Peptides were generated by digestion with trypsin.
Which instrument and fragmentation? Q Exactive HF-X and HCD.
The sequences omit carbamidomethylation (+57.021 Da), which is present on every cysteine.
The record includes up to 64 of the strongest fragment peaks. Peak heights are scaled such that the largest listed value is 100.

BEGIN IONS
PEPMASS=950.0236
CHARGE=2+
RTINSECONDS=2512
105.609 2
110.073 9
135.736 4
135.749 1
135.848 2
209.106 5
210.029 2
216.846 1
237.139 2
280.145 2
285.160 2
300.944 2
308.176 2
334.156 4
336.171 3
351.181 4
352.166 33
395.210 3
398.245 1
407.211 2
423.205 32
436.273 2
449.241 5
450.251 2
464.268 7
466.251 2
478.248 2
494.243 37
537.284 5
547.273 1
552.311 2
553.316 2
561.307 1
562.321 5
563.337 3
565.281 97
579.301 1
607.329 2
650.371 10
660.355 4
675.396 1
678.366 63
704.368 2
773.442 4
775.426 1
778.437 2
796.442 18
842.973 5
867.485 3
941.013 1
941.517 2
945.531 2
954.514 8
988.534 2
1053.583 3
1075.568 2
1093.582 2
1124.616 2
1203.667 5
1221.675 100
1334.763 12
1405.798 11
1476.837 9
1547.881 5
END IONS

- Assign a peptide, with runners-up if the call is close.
  1) DVHAAAIPAVSAPHLGSASK | very high, 99%

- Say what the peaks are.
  [(110.073, "immonium H"), (209.106, "int(HA)"), (237.139, "int(VH)"), (280.145, "int(HAA)"), (308.176, "int(VHA)"), (334.156, "b3-H2O"), (351.181, "int(HAAA)"), (352.166, "b3"), (395.210, "a4"), (423.205, "b4"), (449.241, "y5"), (466.251, "a5"), (494.243, "b5"), (537.284, "a6"), (547.273, "b6-H2O"), (562.321, "y6"), (565.281, "b6"), (650.371, "a7"), (660.355, "b7-H2O"), (678.366, "b7"), (775.426, "b8"), (778.437, "y8-H2O"), (796.442, "y8"), (842.973, "y18(2+)"), (867.485, "y9"), (941.013, "precursor-H2O(2+)"), (941.517, "precursor-H2O(2+) isotope"), (945.531, "b10"), (954.514, "y10"), (1053.583, "y11"), (1124.616, "y12"), (1203.667, "y13-H2O"), (1221.675, "y13"), (1334.763, "y14"), (1405.798, "y15"), (1476.837, "y16"), (1547.881, "y17")]

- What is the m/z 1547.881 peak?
  At m/z 1547.881 the ion is y17, which denotes the last 17 residues (AAAIPAVSAPHLGSASK), charge 1+.

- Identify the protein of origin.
  Acetolactate synthase AlsS (CNY62_11360, A0A1D2LI52, Brochothrix thermosphacta), residues 177 to 196 (shared; other genes: 1).